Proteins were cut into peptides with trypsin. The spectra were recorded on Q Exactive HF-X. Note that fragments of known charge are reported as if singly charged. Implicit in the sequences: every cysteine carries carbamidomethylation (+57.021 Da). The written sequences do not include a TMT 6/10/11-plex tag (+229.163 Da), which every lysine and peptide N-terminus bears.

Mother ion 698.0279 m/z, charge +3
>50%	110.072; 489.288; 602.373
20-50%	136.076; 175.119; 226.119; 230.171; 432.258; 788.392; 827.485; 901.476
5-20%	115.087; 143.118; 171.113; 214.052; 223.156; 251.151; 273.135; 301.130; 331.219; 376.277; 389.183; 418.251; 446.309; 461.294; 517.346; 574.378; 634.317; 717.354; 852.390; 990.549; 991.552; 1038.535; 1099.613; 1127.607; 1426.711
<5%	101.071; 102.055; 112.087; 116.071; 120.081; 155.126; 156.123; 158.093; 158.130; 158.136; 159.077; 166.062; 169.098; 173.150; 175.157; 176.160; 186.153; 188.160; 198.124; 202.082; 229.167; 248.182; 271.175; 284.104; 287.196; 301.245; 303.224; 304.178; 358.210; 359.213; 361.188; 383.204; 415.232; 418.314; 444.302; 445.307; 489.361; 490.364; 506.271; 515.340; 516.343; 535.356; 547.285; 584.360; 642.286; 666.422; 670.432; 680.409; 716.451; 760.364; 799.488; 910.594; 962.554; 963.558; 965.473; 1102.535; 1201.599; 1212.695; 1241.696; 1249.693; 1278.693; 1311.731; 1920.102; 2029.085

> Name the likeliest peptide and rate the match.
TSAIPQYHLAM[Oxidation]SDGSIR [high]

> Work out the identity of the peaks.
b4	602.373
H immonium	110.072
b3	489.288
intact tag	230.171
y8-CH4SO	788.392
y4	432.258
Y immonium	136.076
b6	827.485
y9-CH4SO	901.476
internal PQ	226.119
y1	175.119
b1	331.219
y10-CH4SO	1038.535
b8	1127.607
a4	574.378
b7 iso1	991.552
b7	990.549
y7-CH4SO	717.354
internal HL	251.151
internal YH	301.130
internal YH-CO	273.135
a3	461.294
y8	852.390
b2	418.251
a8	1099.613
y6	634.317
internal HL-CO	223.156
y13-CH4SO	1426.711
internal PQY	389.183
y5	547.285
internal PQ-CO	198.124
y11-CH4SO	1201.599
a6	799.488
y9	965.473
y1-NH3	158.093
y2-NH3	271.175
a7	962.554
b10	1311.731
a1	303.224
Q immonium	101.071
R-NH3 immonium	112.087
b4-H2O	584.360
y4-NH3	415.232
y10	1102.535
internal SA	159.077
y3-NH3	358.210

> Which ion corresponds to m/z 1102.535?
m/z 1102.535: y10, the last 10 residues (HLAMSDGSIR), charge 1+.

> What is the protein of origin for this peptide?
Zinc finger MYM-type protein 4 (ZMYM4, Q5VZL5), residues 584 to 600.